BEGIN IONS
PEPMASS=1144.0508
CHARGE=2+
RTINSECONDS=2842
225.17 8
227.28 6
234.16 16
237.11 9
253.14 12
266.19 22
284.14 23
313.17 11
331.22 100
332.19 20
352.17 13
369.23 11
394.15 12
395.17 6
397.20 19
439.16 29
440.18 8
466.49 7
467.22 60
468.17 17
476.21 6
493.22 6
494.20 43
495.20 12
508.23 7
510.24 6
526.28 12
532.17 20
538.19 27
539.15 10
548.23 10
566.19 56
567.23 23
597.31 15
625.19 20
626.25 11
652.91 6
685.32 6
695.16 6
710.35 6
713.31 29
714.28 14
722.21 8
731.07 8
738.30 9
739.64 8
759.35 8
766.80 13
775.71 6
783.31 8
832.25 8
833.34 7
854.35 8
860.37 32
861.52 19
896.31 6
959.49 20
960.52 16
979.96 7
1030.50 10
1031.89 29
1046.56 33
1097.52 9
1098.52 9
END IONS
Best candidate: TIDHVFFVAC[Carbamidomethyl]GGSSAIMYPSK
Confidence: 0.99
Formula: C103H155N25O30S2; Monoisotopic mass: 2286.0813 Da; Protein: Fructosamine deglycase FrlB (frlB, O32157); Protein positions: 23-43; Protein's organism: Bacillus subtilis; Observed mass: 2286.087 Da; Order not shown by the fragments: T1-D3, S14-A15, S20-K21
Matched peaks: [(331.22, "y3+"), (467.22, "b4+"), (566.19, "b5+"), (494.20, "y4+"), (860.37, "b7+"), (713.31, "b6+"), (439.16, "a4+"), (538.19, "a5+"), (567.23, "b5+ iso1"), (959.49, "b8+"), (625.19, "y5+"), (468.17, "b4+ iso1"), (234.16, "y2+"), (714.28, "b6+ iso1"), (495.20, "y4+ iso1"), (313.17, "y3-H2O+"), (626.25, "y5+ iso1"), (1030.50, "b9+"), (548.23, "b5-H2O+"), (1097.52, "y11+"), (738.30, "y6+"), (979.96, "y18++"), (685.32, "a6+"), (652.91, "b12++"), (476.21, "y4-H2O+"), (896.31, "y8+"), (695.16, "b6-H2O+")]

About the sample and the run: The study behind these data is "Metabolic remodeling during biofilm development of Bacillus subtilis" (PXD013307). Species: Bacillus subtilis subsp. subtilis NCIB 3610 = ATCC 6051 = DSM 10. The sample: strain: NCIB 3610; material: pellicle biofilm cells; time: 28 h. Peptides were generated by digestion with trypsin. The technique used to fragment the peptides was HCD. The fragment scans are low resolution (about ±0.5 m/z).